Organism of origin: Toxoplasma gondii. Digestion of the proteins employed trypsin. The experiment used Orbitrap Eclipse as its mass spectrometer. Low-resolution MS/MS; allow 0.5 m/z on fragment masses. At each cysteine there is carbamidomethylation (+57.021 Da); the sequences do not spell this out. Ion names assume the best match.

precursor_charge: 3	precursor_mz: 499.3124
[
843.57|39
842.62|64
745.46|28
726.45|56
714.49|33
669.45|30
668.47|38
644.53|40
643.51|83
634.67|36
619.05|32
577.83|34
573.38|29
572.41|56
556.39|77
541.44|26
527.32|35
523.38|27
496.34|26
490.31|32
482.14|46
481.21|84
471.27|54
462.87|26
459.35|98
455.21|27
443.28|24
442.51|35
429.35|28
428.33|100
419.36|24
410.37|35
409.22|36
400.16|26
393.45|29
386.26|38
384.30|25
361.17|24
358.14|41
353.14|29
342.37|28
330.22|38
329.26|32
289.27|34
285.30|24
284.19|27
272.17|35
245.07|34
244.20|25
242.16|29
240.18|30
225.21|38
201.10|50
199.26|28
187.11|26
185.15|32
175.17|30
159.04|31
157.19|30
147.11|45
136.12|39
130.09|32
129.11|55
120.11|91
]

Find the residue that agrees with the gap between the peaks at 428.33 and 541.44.
The separation is 113.11, consistent with leucine or isoleucine (L/I) at residue mass 113.08.

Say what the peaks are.
147.11 -> y1, 289.27 -> y3, 459.35 -> y5, 572.41 -> y6, 643.51 -> y7, 714.49 -> y8, 393.45 -> y9²⁺, 842.62 -> y10, 157.19 -> b2, 428.33 -> b5, 541.44 -> b6, 462.87 -> b11²⁺, 384.30 -> y4-H2O, 240.18 -> b3-H2O, 523.38 -> b6-H2O, 129.11 -> a2 or y1-H2O, 429.35 -> b5 13C, 644.53 -> y7 13C, 843.57 -> y10 13C

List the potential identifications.
VGTVAILGAAALGIAAK - 99%

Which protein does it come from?
Uncharacterized protein (TGME49_225120, S8F0M5), residues 46 to 62.

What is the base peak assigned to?
mz=428.33; ion=b5; description=the first 5 residues (VGTVA), charge 1+

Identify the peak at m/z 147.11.
m/z 147.11, ion y1, the last residue (K), charge 1+.